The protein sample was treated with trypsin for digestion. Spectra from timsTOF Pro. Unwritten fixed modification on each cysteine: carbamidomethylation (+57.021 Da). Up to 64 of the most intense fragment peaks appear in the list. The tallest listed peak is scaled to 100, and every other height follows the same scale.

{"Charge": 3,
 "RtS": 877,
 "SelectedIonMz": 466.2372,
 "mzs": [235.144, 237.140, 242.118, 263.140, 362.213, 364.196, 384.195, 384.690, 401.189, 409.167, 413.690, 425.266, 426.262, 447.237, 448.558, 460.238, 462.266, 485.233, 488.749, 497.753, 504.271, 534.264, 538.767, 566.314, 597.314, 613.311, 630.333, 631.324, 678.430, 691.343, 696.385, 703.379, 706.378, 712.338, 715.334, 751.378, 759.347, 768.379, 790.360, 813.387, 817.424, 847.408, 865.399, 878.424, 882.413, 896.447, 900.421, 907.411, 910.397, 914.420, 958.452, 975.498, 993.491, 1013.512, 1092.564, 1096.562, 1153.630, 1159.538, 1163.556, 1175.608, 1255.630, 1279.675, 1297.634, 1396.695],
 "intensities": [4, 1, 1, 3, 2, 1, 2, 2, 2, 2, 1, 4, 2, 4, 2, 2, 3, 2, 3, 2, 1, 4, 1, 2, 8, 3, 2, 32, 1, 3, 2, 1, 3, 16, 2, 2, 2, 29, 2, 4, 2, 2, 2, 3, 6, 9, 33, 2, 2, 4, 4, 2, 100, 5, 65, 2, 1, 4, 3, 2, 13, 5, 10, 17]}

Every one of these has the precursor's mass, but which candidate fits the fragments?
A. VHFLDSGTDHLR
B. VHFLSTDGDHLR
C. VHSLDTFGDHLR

Select B (VHFLSTDGDHLR). How many b and y ions does each candidate match? 4 for A, 7 for B and 3 for C.

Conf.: very high
Labelled peaks: y3 = 425.266, p-18^3+ = 460.238, b5-18 = 566.314, y5 = 597.314, y6 = 712.338, y7 = 813.387, y8-18 = 882.413, y8 = 900.421, y9 = 1013.512, y11 = 1297.634, p = 1396.695